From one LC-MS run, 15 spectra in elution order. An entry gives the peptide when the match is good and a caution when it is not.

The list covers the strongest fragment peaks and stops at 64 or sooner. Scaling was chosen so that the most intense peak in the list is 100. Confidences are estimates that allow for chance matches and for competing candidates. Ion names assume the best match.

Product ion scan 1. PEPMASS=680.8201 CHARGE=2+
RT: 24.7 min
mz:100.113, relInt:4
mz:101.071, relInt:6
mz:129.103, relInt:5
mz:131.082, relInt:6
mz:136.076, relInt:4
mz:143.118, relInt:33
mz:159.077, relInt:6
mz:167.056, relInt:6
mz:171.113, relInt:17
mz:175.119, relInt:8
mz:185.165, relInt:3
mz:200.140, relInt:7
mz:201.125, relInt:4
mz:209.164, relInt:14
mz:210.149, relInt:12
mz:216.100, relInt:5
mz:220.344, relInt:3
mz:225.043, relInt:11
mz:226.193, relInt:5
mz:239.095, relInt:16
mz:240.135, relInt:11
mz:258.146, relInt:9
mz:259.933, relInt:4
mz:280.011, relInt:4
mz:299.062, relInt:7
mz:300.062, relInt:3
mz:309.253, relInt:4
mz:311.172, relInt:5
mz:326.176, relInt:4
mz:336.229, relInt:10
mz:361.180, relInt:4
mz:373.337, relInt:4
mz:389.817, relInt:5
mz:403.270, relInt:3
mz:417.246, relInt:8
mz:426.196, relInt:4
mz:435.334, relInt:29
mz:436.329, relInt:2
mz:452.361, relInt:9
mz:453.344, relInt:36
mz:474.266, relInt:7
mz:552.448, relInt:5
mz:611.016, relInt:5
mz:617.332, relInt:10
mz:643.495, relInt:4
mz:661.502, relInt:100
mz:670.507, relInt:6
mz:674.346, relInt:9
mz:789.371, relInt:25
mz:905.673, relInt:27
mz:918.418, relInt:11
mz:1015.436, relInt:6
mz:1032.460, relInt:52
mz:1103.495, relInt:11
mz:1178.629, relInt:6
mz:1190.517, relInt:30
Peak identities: {"a2": 143.118, "b2": 171.113, "y1": 175.119, "b3-H2O": 240.135, "b3": 258.146, "b4-H2O": 311.172, "y2": 361.180, "b5-NH3": 426.196, "y3": 474.266, "y5": 674.346, "y6": 789.371, "y7": 918.418, "y8-NH3": 1015.436, "y8": 1032.460, "y9": 1103.495, "y10": 1190.517}
Possible sequences:
1. AVSANEDAELE(cam)R, probability 0.65
2. AVSANEDAE(cam)LER, probability 0.05
3. anything else, probability 0.30
Same sequence; the site is what is uncertain.

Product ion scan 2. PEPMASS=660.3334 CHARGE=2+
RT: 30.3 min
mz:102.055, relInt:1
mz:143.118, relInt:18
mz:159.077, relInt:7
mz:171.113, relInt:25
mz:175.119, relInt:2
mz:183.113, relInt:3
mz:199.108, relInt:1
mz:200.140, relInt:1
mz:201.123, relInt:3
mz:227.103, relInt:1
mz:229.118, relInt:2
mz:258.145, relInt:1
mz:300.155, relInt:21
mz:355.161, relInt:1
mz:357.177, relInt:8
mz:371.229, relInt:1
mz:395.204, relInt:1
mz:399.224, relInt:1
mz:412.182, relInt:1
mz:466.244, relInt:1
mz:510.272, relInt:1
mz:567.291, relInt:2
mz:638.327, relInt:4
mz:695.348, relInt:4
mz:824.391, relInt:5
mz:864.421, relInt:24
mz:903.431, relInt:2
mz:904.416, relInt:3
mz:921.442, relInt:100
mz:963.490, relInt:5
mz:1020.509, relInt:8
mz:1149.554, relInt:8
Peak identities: -
Possible sequences: not identified

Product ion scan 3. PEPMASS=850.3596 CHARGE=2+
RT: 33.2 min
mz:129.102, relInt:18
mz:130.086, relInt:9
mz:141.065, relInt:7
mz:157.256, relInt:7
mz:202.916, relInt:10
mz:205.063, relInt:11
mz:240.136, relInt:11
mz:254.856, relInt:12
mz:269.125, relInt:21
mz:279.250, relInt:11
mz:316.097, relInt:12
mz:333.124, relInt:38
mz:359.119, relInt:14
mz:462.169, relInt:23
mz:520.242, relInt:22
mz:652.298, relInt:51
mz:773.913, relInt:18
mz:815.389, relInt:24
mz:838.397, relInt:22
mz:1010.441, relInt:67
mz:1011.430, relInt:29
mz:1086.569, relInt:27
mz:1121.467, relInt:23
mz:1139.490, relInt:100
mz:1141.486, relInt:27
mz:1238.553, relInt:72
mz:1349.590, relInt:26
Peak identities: {"y1-H2O": 129.102, "y1-NH3": 130.086, "b2-CH4SO": 141.065, "b2": 205.063, "b3-CH4SO": 269.125, "b3-NH3": 316.097, "b3": 333.124, "int. GD(cam)E": 359.119, "b4": 462.169, "y5": 652.298, "y7": 838.397, "y9": 1010.441, "y10-H2O": 1121.467, "y10": 1139.490, "y11": 1238.553, "y12-H2O": 1349.590}
Possible sequences:
1. M(ox)GQEVEGDSVGD(cam)EFK, probability 0.40
2. M(ox)GQEVEGDSVGDE(cam)FK, probability 0.35
3. anything else, probability 0.25
Same sequence; the site is what is uncertain.

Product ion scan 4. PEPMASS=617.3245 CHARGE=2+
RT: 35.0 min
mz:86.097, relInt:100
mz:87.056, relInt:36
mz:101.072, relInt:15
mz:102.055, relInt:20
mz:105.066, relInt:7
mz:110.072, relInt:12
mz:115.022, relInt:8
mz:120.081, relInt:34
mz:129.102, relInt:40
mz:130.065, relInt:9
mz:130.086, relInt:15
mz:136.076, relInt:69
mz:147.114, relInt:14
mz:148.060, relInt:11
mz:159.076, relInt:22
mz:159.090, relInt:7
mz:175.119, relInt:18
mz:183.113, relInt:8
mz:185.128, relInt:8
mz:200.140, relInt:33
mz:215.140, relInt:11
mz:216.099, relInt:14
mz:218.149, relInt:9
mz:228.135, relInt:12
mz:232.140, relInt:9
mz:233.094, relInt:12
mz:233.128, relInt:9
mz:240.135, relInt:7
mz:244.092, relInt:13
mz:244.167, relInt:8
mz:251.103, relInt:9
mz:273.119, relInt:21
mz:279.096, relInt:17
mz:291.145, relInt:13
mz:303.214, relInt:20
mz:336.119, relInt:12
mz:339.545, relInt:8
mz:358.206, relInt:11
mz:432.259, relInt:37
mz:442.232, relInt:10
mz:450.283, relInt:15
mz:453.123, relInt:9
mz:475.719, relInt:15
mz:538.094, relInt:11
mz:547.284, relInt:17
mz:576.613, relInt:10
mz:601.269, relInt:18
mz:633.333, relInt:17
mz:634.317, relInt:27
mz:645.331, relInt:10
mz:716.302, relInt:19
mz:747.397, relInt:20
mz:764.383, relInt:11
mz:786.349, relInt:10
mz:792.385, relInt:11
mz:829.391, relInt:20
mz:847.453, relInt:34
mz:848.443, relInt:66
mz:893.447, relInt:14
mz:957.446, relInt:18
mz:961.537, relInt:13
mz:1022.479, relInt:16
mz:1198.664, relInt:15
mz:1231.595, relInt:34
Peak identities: {"imm(L/I)": 86.097, "imm(N)": 87.056, "b2": 159.076, "y1": 175.119, "y2": 232.140, "b3": 273.119, "y4": 432.259, "y5": 547.284, "y6": 634.317, "y7": 747.397, "y8": 848.443, "y9": 961.537}
Possible sequences:
1. SANITISN(deam)SIGR, probability 0.99
Formula: C50H88N16O20
Precursor error: -1.3 ppm
Cleavages seen: 9 of 11
Taxon: Candida albicans

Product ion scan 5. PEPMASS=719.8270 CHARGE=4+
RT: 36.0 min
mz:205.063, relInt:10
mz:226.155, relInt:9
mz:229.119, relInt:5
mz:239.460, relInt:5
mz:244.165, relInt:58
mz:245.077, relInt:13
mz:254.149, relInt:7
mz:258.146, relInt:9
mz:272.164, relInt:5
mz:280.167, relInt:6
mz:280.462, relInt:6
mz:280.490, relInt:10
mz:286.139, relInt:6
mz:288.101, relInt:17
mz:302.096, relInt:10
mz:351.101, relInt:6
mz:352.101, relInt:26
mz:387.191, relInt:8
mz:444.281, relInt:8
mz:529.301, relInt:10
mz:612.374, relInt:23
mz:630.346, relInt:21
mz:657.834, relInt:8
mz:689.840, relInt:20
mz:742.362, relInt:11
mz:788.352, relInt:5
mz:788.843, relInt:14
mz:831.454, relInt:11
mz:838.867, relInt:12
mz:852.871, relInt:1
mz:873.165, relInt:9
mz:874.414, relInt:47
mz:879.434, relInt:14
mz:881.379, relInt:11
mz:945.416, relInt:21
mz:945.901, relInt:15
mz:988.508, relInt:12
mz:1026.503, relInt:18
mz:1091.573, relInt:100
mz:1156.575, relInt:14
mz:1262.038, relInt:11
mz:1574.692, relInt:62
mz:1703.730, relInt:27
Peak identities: -
Possible sequences: unassigned

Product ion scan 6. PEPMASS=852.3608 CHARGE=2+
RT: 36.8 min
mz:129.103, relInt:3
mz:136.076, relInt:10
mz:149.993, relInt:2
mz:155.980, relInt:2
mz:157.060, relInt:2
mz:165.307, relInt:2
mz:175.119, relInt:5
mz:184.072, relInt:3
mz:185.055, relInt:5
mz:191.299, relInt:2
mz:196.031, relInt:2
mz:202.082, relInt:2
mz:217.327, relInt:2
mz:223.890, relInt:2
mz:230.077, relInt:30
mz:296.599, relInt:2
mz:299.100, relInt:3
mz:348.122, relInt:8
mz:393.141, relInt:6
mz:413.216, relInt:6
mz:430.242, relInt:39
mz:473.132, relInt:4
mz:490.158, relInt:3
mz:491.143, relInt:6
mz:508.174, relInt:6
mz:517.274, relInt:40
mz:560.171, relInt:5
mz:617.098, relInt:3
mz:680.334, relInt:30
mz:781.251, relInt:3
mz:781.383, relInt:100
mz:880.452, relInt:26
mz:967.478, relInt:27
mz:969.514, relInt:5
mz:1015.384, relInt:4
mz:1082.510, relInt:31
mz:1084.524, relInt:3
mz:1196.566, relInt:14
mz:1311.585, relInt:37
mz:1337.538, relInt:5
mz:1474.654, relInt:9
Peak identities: {"imm(Y)": 136.076, "y1": 175.119, "a2": 202.082, "b2": 230.077, "b3": 393.141, "y4-NH3": 413.216, "y4": 430.242, "b4-H2O": 490.158, "b4-NH3": 491.143, "b4": 508.174, "y5": 517.274, "y6": 680.334, "y7": 781.383, "y8": 880.452, "y9": 967.478, "y10": 1082.510, "y11": 1196.566, "y12": 1311.585, "y13": 1474.654}
Possible sequences:
1. NN(deam)YDNDSVTYSPTGR, probability 0.50
2. N(deam)NYDNDSVTYSPTGR, probability 0.45
Same sequence; the site is what is uncertain.
Taxon: Candida albicans

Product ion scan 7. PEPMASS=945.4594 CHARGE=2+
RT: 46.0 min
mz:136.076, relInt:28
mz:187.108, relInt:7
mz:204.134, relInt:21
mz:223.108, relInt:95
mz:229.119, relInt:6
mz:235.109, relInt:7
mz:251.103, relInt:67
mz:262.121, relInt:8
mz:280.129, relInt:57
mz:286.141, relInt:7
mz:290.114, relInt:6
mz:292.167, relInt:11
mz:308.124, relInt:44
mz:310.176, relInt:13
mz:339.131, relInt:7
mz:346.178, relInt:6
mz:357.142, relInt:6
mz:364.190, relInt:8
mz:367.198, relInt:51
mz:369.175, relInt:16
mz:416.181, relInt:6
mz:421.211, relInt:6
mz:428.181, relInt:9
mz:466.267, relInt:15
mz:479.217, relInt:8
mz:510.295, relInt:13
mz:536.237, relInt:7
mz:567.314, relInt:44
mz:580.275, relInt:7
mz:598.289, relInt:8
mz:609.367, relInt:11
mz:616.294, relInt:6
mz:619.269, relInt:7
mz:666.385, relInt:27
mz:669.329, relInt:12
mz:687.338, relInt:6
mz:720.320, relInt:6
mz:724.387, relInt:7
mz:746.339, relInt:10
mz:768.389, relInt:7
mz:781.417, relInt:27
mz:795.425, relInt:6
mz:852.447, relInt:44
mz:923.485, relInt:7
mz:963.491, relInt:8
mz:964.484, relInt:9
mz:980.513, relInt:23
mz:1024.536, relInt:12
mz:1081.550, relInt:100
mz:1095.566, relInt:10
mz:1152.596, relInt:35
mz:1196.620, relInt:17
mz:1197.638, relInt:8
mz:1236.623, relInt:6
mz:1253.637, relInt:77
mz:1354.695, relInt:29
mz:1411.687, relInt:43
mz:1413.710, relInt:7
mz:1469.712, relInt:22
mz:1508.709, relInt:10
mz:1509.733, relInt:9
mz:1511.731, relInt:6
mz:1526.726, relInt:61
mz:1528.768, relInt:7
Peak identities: -
Possible sequences: unassigned

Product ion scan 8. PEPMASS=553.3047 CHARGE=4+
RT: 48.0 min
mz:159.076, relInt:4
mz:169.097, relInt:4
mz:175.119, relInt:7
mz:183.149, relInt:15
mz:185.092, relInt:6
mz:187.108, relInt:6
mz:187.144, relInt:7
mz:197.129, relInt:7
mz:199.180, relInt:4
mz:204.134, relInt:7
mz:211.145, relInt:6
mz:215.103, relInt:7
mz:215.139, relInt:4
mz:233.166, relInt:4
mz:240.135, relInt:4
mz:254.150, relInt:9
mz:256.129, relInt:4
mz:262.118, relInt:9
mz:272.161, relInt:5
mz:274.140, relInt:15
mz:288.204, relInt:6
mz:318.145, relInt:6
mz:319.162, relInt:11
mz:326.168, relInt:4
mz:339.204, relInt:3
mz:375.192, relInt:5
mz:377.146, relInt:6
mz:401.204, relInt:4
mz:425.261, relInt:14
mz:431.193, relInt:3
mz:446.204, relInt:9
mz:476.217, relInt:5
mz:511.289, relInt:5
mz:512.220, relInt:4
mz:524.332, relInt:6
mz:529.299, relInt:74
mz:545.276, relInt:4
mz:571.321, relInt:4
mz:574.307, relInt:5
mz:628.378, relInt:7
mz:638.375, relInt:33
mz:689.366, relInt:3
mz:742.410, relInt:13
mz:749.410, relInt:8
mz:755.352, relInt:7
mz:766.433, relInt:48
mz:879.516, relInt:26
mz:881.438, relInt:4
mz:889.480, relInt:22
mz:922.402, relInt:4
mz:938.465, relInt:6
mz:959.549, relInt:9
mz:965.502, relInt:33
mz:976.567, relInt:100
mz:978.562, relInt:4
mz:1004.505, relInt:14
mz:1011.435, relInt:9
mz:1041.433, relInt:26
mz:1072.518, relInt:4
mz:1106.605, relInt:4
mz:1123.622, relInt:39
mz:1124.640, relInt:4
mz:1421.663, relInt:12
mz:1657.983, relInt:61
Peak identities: {"a1": 159.076, "y1": 175.119, "a2": 272.161, "y2": 288.204, "int. PLQ": 339.204, "a3": 401.204, "y3": 425.261, "y4": 524.332, "y5": 638.375, "y6-NH3": 749.410, "y6": 766.433, "y7": 879.516, "y8-NH3": 959.549, "y8": 976.567, "y9-NH3": 1106.605, "y9": 1123.622}
Possible sequences:
1. (cam)-EIEKSTQTIFPLQNVHIR, probability 0.30
2. EIE(cam)KSTQTIFPLQNVHIR, probability 0.15
3. E(cam)IEKSTQTIFPLQNVHIR, probability 0.15
4. EIEK(cam)STQTIFPLQNVHIR, probability 0.10
5. anything else, probability 0.30
Same sequence; the site is what is uncertain.

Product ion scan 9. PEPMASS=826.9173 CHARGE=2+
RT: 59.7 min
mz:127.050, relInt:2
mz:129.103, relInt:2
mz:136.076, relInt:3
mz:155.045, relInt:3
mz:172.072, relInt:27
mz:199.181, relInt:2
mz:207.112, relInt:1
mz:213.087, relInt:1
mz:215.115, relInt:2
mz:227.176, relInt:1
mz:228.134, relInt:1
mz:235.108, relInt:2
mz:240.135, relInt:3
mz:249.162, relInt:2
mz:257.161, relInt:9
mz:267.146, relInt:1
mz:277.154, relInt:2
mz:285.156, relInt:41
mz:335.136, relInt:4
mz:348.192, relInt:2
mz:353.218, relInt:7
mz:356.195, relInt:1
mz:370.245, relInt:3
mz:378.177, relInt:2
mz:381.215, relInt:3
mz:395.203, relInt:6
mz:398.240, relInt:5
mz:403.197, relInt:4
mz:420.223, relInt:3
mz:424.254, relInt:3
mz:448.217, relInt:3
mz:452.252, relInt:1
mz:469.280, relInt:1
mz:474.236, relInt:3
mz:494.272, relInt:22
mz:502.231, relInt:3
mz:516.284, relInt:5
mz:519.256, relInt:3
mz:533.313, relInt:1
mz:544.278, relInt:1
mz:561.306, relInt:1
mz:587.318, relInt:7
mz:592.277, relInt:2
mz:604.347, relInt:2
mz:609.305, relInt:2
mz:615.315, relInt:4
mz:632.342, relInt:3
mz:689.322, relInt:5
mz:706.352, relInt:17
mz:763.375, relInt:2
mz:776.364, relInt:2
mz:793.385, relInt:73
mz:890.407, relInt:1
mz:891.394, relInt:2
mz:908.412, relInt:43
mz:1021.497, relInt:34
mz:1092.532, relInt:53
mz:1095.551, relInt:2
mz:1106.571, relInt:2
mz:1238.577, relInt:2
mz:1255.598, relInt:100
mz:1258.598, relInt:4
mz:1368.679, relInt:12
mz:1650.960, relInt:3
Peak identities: -
Possible sequences: no peptide assigned

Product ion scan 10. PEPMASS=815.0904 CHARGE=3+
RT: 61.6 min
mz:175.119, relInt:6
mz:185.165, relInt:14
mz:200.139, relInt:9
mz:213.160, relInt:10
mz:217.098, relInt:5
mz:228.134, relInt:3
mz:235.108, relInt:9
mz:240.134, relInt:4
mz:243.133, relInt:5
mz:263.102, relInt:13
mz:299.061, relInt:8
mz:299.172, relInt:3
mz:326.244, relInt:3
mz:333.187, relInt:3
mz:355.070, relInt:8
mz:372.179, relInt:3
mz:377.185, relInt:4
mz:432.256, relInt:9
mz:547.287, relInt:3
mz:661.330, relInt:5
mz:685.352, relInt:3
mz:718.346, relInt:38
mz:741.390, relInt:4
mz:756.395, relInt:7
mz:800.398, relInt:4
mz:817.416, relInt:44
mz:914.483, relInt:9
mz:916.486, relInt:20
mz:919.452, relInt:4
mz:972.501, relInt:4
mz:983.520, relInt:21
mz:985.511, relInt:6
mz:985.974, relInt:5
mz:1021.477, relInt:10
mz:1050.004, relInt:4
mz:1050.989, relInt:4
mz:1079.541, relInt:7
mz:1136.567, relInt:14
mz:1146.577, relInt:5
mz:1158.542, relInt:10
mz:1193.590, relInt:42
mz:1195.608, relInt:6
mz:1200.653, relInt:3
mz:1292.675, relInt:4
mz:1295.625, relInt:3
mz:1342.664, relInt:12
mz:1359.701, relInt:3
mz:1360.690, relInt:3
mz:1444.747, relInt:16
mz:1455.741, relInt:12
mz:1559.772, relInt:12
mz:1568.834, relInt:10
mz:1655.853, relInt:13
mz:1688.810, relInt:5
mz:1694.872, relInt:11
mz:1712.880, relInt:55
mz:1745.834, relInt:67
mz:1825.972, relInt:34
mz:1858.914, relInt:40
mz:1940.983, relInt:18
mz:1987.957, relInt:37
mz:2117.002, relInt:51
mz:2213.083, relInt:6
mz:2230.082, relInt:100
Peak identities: {"y8-H2O": 817.416, "y10": 1021.477, "y11": 1158.542, "y13": 1342.664, "y14": 1455.741, "y15": 1568.834, "y16": 1655.853, "y17-H2O": 1694.872, "y17": 1712.880, "y18": 1825.972, "y19": 1940.983}
Possible sequences:
1. QPKFDLGSLLALHGEGSTEEKGK with an M+2 precursor, probability 0.35
2. Q(deam)PKFDLGSLLALHGEGSTEEKGK with an M+1 precursor, probability 0.30
3. anything else, probability 0.35
Either deamidation, or the instrument picked a heavier isotope.

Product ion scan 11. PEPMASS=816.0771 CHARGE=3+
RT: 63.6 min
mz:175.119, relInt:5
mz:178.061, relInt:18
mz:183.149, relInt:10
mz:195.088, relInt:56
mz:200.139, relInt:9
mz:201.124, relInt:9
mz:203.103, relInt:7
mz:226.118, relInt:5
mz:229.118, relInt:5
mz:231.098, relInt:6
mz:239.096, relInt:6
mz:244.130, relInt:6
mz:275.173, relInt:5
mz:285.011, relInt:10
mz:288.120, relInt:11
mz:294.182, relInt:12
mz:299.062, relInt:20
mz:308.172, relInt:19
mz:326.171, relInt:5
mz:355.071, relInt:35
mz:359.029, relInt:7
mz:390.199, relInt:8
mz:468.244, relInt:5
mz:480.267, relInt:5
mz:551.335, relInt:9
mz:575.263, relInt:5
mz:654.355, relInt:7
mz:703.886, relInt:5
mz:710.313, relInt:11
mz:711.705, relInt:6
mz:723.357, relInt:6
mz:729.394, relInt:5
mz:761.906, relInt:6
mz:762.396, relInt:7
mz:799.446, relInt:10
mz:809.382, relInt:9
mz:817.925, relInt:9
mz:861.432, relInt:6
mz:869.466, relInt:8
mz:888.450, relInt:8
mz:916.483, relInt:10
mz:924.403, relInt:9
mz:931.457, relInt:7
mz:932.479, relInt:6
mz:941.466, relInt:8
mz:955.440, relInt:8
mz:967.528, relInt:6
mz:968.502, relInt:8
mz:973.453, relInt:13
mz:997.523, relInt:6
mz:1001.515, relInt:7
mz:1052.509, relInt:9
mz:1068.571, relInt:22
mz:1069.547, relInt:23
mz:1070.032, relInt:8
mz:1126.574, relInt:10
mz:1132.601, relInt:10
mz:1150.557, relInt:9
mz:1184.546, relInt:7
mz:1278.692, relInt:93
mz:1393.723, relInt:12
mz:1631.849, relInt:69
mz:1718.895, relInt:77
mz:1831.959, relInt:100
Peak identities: {"b2": 195.088, "int. EV-CO": 201.124, "int. TE-CO": 203.103, "int. EV": 229.118, "int. TE": 231.098, "int. DK": 244.130, "y2": 294.182, "b3": 308.172, "int. DPL": 326.171, "y3": 480.267, "b11-H2O²⁺": 575.263, "b7": 710.313, "b8": 809.382, "y6": 869.466, "b9": 924.403, "y7": 997.523, "b10": 1052.509, "y8": 1068.571, "y18²⁺": 1069.547, "y10": 1278.692, "y11": 1393.723, "y14-NH3": 1718.895}
Possible sequences:
1. GHLGDTEVDKDPLAQFNKWFK with an M+1 precursor, probability 0.99
Formula: C112H165N29O33
Cleavages seen: 12 of 20
Taxon: Candida albicans

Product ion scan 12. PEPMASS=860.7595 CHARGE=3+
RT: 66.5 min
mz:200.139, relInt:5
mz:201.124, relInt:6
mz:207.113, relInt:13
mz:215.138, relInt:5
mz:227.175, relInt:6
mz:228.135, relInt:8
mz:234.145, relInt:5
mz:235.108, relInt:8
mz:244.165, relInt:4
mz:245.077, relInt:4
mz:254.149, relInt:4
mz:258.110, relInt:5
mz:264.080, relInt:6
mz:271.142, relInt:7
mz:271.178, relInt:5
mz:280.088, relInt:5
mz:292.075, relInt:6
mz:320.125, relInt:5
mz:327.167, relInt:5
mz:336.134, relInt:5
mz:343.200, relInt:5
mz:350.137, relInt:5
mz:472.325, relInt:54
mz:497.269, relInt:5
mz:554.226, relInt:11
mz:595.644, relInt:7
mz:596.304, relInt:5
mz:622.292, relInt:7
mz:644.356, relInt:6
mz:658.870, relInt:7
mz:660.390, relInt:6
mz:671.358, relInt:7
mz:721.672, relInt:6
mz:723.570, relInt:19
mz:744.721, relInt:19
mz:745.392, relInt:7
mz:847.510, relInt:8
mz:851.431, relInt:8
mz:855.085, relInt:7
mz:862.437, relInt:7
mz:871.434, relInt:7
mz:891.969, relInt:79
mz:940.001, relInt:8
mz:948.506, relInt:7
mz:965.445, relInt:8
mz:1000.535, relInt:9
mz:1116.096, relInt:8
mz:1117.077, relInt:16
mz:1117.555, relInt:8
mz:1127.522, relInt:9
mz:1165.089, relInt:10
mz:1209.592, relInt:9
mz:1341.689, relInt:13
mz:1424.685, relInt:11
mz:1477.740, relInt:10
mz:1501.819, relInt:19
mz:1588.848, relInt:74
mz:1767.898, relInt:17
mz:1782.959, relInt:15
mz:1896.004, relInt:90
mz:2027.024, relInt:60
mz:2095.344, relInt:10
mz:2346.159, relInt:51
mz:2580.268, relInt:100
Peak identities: {"a2": 207.113, "b2": 235.108, "y2-NH3": 271.178, "int. DGF": 320.125, "int. QPT": 327.167, "b3": 350.137, "y4": 472.325, "b5": 554.226, "y11²⁺": 658.870, "y7": 847.510, "precursor-NH3³⁺": 855.085, "y15²⁺": 891.969, "y16-NH3²⁺": 940.001, "y16²⁺": 948.506, "y20-NH3²⁺": 1165.089, "y13": 1501.819, "y14": 1588.848, "y15": 1782.959, "y16": 1896.004, "y17": 2027.024, "y20": 2346.159, "precursor": 2580.268}
Possible sequences:
1. YADGFMIH(cam)SGQPTRDFIDIAIR, probability 0.40
2. anything else, probability 0.60

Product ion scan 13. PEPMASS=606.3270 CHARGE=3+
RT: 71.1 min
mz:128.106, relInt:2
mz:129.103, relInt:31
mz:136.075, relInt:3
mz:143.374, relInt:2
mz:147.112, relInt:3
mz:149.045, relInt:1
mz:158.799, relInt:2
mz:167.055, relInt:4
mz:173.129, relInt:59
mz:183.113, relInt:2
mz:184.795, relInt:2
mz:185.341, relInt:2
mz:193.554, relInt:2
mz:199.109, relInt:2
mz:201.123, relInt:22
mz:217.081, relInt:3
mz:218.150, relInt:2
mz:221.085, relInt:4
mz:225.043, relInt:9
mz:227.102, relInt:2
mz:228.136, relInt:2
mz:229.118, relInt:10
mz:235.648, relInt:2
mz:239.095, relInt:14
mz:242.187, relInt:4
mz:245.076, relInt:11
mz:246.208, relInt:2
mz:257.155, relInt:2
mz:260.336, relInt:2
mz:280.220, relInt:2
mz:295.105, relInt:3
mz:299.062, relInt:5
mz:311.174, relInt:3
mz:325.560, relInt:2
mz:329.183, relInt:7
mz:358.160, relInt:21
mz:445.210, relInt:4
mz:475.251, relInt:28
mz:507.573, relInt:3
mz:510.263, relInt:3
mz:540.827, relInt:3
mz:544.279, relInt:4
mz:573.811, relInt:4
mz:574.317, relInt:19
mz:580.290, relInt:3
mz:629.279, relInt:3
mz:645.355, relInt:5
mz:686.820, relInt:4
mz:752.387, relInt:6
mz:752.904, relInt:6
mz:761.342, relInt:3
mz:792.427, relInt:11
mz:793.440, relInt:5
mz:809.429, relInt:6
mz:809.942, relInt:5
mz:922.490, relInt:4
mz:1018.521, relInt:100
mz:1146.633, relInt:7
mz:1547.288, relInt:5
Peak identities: {"y1-H2O": 129.103, "y1": 147.112, "a2": 173.129, "b2-H2O": 183.113, "int. PE-CO": 199.109, "b2": 201.123, "int. DE-CO": 217.081, "y2": 218.150, "int. PE": 227.102, "int. AVG": 228.136, "int. LD": 229.118, "int. LK": 242.187, "int. DE": 245.076, "y3-H2O": 329.183, "int. LDE": 358.160, "int. PEFA": 445.210, "y5": 475.251, "int. PEFAV": 544.279, "y11²⁺": 573.811, "y6": 574.317, "y7": 645.355, "y14²⁺": 752.387, "y8": 792.427, "y10": 1018.521}
Possible sequences:
1. SLLDELKPEFAVGAT(fo)AK, probability 0.85
2. anything else, probability 0.15
Formula: C82H133N19O27
Precursor error: -1.5 ppm
Cleavages seen: 10 of 16
Taxon: Candida albicans

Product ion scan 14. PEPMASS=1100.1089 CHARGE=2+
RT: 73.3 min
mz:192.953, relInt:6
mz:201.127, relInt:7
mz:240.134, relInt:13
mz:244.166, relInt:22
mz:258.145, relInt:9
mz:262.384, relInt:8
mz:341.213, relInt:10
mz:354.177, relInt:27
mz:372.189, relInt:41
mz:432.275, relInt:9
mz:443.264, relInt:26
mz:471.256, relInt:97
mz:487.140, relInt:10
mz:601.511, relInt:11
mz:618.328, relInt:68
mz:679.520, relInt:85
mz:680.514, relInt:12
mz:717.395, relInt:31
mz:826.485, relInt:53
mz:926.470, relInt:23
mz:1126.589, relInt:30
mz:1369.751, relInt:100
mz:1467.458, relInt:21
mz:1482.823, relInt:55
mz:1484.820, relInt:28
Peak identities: {"b2-H2O": 240.134, "y2": 244.166, "b2": 258.145, "b3-H2O": 354.177, "b3": 372.189, "a4": 443.264, "b4": 471.256, "b5": 618.328, "b6": 717.395, "y7": 826.485, "y13": 1369.751, "y14": 1482.823}
Possible sequences:
1. (cam)-LSNVFVIGTEAGKPWVSLPK, probability 0.40
2. anything else, probability 0.60

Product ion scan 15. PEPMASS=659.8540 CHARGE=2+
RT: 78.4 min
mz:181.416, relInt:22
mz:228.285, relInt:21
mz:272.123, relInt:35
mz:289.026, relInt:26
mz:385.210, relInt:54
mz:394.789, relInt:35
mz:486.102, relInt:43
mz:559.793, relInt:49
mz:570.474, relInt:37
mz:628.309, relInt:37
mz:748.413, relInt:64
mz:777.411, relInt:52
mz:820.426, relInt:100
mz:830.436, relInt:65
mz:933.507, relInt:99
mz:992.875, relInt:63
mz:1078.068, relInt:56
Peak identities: {"b3": 272.123, "b4": 385.210, "y9": 820.426, "y10": 933.507}
Possible sequences:
1. VGDILVNASTGSGK with an M+1 precursor, probability 0.60
2. anything else, probability 0.40

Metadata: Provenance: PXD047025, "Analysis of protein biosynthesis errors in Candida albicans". Material from Candida albicans was analysed. The study develops mass spectrometry and bioinformatics pipelines to detect low-level amino acid misincorporation across the Candida albicans proteome. It compares a wild-type strain with an engineered strain that misincorporates leucine at high levels at CUG codons. Each lysate was split into 8 gel fractions, and the fractions were reinjected using exclusion lists. Conditions of this sample: strain: T0; genotype: wild type; material: cells; medium: YPD; time: exponential phase (OD 1.0-1.5). The protease used was trypsin. The measurements were made on Q Exactive.